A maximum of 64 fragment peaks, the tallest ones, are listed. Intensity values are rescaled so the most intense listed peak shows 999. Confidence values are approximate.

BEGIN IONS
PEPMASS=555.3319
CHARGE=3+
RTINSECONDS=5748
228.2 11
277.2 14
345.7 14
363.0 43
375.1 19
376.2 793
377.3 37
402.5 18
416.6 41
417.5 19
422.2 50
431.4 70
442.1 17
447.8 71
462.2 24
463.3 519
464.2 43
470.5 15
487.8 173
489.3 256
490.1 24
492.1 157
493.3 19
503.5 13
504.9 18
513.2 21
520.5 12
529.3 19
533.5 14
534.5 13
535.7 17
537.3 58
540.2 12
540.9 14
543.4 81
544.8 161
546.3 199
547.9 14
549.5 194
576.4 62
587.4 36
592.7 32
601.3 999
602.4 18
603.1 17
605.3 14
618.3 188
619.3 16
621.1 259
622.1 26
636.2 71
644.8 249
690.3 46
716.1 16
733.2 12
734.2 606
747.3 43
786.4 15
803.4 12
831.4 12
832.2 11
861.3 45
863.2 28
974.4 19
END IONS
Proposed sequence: (tmt)-C(cam)ITGTVLNISK(tmt) (confident)
Mods: a TMT 6/10/11-plex tag on the N-terminus, carbamidomethylation on C1 and a TMT 6/10/11-plex tag on K11 | Monoisotopic mass: 1662.9744 Da | Explained intensity: 55% | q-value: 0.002 | From protein: Ribosomal L1 domain-containing protein 1 (Rsl1d1, Q8BVY0) | Species: Mus musculus | Neutral mass: 1662.974 Da
Identified fragments: 376.2 (y1+) | 377.3 (y1+ iso1) | 422.2 (b6-H2O++) | 431.4 (b6++) | 463.3 (y2+) | 464.2 (y2+ iso1) | 487.8 (b7++) | 544.8 (b8++) | 549.5 (precursor-H2O+++) | 576.4 (y3+) | 601.3 (b9++) | 644.8 (b10++) | 690.3 (y4+)

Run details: Source species: Mus musculus. Protease used: trypsin. Fragmentation by CID. Fragment tolerance: 0.5 m/z.